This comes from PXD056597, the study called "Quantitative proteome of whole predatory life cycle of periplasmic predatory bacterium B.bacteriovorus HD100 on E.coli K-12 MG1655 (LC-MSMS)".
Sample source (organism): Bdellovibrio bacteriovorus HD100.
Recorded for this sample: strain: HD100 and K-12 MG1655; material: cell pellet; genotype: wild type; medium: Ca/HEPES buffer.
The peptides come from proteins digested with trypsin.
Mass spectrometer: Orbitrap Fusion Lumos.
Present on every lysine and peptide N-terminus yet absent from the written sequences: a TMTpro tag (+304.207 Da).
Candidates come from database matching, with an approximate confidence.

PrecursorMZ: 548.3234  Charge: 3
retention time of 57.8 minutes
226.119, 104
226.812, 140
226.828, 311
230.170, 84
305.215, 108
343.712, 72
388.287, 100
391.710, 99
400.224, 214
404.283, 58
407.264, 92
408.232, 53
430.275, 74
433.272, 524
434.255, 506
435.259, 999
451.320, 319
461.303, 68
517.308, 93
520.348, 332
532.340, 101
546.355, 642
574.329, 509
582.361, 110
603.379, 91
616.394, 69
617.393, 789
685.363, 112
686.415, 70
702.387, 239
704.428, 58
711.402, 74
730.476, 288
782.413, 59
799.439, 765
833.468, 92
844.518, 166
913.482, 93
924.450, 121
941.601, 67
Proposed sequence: QLALNPQGSAAIR (confidence 99%)
Modifications: only the fixed ones
Monoisotopic mass: 1641.9487 Da
Precursor mass error: -0.2 ppm
Explained intensity: 55%
Protein: Adventurous gliding motility protein U (Bd2374, Q6MKL4)
Measured neutral mass: 1641.948 Da
Peak annotations: 617.393 b3, 799.439 y8, 546.355 b2, 433.272 b1, 574.329 y6, 730.476 b4, 702.387 y7, 400.224 y8++, 844.518 b5, 685.363 y7-NH3, 305.215 tag ion, 226.119 int. PQ, 391.710 y8-NH3++, 517.308 y5, 913.482 y9, 430.275 y4, 782.413 y8-NH3